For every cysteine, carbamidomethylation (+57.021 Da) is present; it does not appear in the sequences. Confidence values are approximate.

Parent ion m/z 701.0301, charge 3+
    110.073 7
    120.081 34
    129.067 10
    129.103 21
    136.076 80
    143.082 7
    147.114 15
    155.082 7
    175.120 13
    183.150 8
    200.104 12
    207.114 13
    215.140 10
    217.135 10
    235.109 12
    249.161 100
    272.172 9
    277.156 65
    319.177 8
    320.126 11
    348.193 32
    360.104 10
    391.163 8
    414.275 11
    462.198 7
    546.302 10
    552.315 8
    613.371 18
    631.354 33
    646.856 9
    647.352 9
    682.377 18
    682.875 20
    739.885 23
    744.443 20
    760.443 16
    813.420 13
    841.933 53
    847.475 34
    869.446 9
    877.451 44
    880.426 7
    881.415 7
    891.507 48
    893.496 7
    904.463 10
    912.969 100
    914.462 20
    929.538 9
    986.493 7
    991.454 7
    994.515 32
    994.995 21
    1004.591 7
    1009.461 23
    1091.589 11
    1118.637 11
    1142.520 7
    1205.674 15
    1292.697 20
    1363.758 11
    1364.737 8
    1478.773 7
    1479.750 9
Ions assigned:
147.114,y1
631.354,y6
744.443,y7
891.507,y8
1004.591,y9
1118.637,y10
1205.674,y11
1292.697,y12
646.856,y12^2
682.377,y13^2
1478.773,y14
739.885,y14^2
813.420,y15^2
841.933,y16^2
877.451,y17^2
912.969,y18^2
277.156,b2
348.193,b3
129.103,y1-H2O
904.463,y18-NH3^2
249.161,a2
129.067,internal AG
143.082,internal AA
200.104,internal AAG
207.114,internal YA-CO
235.109,internal YA
320.126,internal GFD
391.163,internal AGFD
120.081,imm(F)
136.076,imm(Y)
647.352,y12^2 13C
682.875,y13^2 13C
Putative peptide: IYAAGFDASSNIFLGERAAK
Confidence: 99%
Molecular formula: C95H145N25O29; Matched intensity: 70%; Bond coverage: 14 of 19; Source protein: E3 ubiquitin-protein ligase pellino homolog 3 (PELI3, Q8N2H9); Species: Homo sapiens; Neutral mass: 2100.068 Da; Stretches of unproven order: I1-Y2, G15-A19

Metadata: The sample was sourced from Homo sapiens. The sample was digested using trypsin. Fragmentation mode: HCD.